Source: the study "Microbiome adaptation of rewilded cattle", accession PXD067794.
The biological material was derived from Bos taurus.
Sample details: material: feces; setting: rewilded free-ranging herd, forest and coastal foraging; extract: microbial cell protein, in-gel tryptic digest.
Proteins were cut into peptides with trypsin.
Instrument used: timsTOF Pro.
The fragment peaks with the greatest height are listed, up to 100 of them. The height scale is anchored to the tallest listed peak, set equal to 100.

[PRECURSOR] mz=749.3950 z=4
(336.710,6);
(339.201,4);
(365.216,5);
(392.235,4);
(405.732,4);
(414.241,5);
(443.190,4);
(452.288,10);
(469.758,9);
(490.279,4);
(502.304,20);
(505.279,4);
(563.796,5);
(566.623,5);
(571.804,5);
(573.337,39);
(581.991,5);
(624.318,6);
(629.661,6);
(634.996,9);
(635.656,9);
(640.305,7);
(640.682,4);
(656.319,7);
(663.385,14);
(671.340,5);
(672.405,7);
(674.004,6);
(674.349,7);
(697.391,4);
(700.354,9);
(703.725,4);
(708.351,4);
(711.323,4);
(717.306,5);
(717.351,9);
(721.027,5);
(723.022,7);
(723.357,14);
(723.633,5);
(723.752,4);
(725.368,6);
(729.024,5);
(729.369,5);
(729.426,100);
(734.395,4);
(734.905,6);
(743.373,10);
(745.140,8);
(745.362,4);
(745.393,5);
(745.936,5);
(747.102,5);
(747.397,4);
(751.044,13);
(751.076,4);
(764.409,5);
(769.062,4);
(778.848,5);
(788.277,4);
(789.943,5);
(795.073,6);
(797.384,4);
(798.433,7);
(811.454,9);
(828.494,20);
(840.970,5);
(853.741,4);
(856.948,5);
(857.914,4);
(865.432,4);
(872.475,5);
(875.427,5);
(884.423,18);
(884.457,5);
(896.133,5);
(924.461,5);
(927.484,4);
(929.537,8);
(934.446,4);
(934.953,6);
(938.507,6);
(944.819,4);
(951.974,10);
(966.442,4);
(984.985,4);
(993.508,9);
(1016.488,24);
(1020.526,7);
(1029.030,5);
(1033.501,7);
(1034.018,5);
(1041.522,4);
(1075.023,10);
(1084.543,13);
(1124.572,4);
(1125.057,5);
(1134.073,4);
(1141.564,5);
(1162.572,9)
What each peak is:
m/z 336.710: y7++
m/z 339.201: internal PLQ
m/z 365.216: y8++
m/z 443.190: internal QADQ
m/z 452.288: b4
m/z 502.304: y5
m/z 573.337: y6
m/z 663.385: b6
m/z 672.405: y7
m/z 729.426: y8
m/z 734.395: y14++
m/z 745.140: precursor-NH3++++
m/z 745.393: precursor-NH3++++ iso1
m/z 798.433: y15++
m/z 811.454: y9-NH3
m/z 828.494: y9
m/z 856.948: b15++
m/z 927.484: y17-NH3++
m/z 929.537: y10
m/z 938.507: b8
m/z 951.974: b16++
m/z 984.985: y18-NH3++
m/z 993.508: y18++
m/z 1020.526: y19-NH3++
m/z 1029.030: y19++
m/z 1033.501: b17++
m/z 1075.023: b18-H2O++
m/z 1084.543: y20-NH3++
m/z 1124.572: b10
m/z 1125.057: b19-NH3++
Plausible peptides: {"IPLQPNFQADQFQGKW[Trp->Kynurenin]YTVGVAGNAIK": 0.85, "anything else": 0.15}
Mods: oxidation to kynurenine on W16
Backbone bonds with an ion: 15 of 26
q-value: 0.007
Organism: Bos taurus